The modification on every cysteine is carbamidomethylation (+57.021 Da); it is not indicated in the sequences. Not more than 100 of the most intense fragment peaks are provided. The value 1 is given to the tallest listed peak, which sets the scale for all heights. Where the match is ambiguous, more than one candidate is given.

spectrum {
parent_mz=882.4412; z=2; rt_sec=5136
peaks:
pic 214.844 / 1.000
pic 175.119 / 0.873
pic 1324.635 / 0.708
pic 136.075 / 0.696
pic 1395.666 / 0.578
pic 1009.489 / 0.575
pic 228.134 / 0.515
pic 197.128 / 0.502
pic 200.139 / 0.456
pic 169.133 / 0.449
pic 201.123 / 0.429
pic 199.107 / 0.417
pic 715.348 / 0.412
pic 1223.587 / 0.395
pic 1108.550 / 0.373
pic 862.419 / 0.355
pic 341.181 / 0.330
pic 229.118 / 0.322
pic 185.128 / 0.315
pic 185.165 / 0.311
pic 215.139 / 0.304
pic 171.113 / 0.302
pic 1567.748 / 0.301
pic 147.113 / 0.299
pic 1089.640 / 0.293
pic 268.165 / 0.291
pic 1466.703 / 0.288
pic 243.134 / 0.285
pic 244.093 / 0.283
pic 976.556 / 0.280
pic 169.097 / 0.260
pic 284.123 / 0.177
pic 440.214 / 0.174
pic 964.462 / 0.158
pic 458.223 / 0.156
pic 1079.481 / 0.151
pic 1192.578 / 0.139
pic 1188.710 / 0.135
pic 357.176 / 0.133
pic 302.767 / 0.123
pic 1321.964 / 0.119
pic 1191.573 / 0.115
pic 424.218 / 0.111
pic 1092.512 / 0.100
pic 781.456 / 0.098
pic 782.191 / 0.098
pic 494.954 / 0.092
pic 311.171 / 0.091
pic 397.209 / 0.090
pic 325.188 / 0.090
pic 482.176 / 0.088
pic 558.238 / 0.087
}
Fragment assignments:
y1 +R	175.119
y6	715.348
y7 +F	862.419
y8 +F	1009.489
y9 +V	1108.550
y10 +N[+0.9840]	1223.587
y11 +T	1324.635
y12 +A	1395.666
y13 +A	1466.703
y14 +T	1567.748
b2 +VP	197.128
a2	169.133
internal PTAA	341.181
First choice: VPTAATN[+0.9840]VFFGEWAPR (0.99)
Modified residues: deamidation on N7 | Chemical formula: C83H118N20O23 | Monoisotopic mass: 1762.8679 Da | Precursor mass error: -0.0 ppm | Bonds covered: 10 of 15 | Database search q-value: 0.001 | Precursor neutral mass: 1762.868 Da | Order not fixed by the main ion series: V1-P2, G11-P15

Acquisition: Digestion was done with trypsin. Instrument of acquisition: Q Exactive.